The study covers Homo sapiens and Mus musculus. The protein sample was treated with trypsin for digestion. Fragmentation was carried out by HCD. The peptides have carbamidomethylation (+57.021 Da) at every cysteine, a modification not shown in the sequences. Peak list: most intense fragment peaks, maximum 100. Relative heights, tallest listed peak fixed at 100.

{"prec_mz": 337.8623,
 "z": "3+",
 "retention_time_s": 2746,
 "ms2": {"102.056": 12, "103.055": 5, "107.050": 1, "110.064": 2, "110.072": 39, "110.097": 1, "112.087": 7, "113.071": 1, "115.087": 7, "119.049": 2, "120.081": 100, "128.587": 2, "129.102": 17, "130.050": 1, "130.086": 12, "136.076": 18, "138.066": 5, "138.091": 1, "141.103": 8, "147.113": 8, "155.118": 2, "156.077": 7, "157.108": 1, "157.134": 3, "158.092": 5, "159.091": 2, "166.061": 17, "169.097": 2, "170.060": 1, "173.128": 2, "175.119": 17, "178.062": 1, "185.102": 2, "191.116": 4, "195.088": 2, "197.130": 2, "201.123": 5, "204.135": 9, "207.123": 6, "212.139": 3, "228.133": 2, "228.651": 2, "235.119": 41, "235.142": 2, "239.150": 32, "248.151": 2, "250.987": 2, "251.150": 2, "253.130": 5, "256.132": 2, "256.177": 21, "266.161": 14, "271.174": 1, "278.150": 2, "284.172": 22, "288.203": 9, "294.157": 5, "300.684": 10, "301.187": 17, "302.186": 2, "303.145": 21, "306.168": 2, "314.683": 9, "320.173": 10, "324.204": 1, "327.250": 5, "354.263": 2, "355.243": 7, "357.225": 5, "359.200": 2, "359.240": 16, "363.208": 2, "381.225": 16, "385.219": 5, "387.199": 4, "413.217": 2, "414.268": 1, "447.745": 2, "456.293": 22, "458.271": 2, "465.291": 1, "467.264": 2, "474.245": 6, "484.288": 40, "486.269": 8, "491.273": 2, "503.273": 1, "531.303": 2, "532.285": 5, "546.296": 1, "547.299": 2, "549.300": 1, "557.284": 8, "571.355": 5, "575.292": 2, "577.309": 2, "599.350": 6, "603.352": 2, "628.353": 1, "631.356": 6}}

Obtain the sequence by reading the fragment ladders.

The neutral mass of the precursor (m/z 337.8623, 3+) is 1010.565 Da.

y ions, from the C-terminus, starting at water plus a proton (19.018):
y1 147.113: +128.095 = K
y2 284.172: +137.059 = H
y3 381.225: +97.053 = P
From the last y ion up to MH+: 630.35 = a gap (residues unknown)

Stepping through the b ions from the N-terminus, beginning from a proton (1.007):
b2 256.177: +255.170 = a gap that may be R + V (this step gives no order)
b3 355.243: +99.066 = V
b4 484.288: +129.045 = E
b5 631.356: +147.068 = F
How far from the last b ion to MH+ minus water? 362.21 = a gap (residues unknown)

Result: {255.170}VEFPHK, incomplete where a mass is shown.

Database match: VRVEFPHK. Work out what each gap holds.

255.170 Da is VR, whose residues add up to 255.170.
Its calculated mass is 1010.566 Da, and the precursor gives 1010.565.

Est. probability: 99%
Assignments: E immonium at 102.06; H immonium at 110.07; R-NH3 immonium at 112.09; b2-NH3++ at 120.08; y1-H2O at 129.10; y1-NH3 at 130.09; y1 at 147.11; y3++ at 191.12; internal PH-CO at 207.12; internal PH at 235.12; b2-NH3 at 239.15; b2 at 256.18; y2-H2O at 266.16; y2 at 284.17; a3 at 327.25; b3 at 355.24; y3 at 381.23; internal RVE at 385.22; a4 at 456.29; b4-NH3 at 467.26; b4 at 484.29; internal RVEF at 532.29; b5 at 631.36